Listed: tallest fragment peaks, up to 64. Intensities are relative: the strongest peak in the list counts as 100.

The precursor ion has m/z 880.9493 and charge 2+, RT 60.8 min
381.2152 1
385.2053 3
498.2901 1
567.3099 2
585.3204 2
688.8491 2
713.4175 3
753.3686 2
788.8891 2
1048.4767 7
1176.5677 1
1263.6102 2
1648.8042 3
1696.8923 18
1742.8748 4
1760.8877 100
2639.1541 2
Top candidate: IAAELSKPFM[+15.9949]FEYAK
Posterior probability: 99%
Other contenders: none close
Modifications: oxidation on M10; Intensity explained: 83%; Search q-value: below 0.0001; Neutral mass: 1759.884 Da; Order not shown by the fragments: I1-A2, P8-E12, Y13-K15
What each peak is:
ion	m/z
y3	381.22
b4	385.21
b5	498.29
b6-H2O	567.31
b6	585.32
y11++	688.85
b7	713.42
y12++	753.37
y13++	788.89
y8	1048.48
y9	1176.57
y10	1263.61
p	1760.89

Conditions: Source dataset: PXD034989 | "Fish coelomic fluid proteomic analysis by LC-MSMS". The digesting enzyme was trypsin. Measured on timsTOF Pro.